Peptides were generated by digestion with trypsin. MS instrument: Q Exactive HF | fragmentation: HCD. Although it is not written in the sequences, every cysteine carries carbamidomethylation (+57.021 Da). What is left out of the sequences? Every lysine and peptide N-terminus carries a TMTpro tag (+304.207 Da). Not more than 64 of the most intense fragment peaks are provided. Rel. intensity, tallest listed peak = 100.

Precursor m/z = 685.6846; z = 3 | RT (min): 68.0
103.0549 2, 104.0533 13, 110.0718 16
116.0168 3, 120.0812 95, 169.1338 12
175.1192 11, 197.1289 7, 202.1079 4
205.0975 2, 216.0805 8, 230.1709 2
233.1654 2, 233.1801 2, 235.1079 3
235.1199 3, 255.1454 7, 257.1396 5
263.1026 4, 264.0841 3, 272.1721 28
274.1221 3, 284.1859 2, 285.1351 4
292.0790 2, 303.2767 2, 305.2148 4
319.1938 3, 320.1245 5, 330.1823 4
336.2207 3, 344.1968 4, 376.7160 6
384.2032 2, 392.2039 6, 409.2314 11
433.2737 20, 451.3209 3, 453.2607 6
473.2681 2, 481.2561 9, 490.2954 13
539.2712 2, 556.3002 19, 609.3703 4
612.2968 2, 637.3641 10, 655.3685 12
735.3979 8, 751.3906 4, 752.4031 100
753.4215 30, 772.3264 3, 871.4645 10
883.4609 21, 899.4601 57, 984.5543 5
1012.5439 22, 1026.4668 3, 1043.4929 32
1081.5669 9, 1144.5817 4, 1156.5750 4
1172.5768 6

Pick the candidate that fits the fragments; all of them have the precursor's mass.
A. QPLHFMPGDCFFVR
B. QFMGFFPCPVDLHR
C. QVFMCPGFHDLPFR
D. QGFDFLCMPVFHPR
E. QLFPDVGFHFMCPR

D, that is, QGFDFLCMPVFHPR. The b and y ion matches total 2 for A, 2 for B, 2 for C, 15 for D and 3 for E.

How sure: 99%
What each peak is:
104.0533: imm M
110.0718: imm H
120.0812: imm F
169.1338: PV-CO internal
175.1192: y1
197.1289: PV internal
205.0975: GF internal
235.1079: FD-CO internal
235.1199: HP internal
255.1454: y2-NH3
257.1396: FH-CO internal
263.1026: FD internal
264.0841: CM-CO internal
272.1721: y2
274.1221: LC internal
285.1351: FH internal
292.0790: CM internal
305.2148: whole tag
320.1245: GFD internal
344.1968: PVF internal
376.7160: y6(2+)
384.2032: VFH internal
392.2039: y3-NH3
409.2314: y3
433.2737: b1
473.2681: b2-NH3
481.2561: PVFH internal
490.2954: b2
539.2712: y4-NH3
556.3002: y4
609.3703: a3
637.3641: b3
655.3685: y5
735.3979: y6-NH3
871.4645: a5
883.4609: y7
899.4601: b5
984.5543: a6
1012.5439: b6
1026.4668: y8-NH3
1043.4929: y8
1144.5817: a7
1156.5750: y9
1172.5768: b7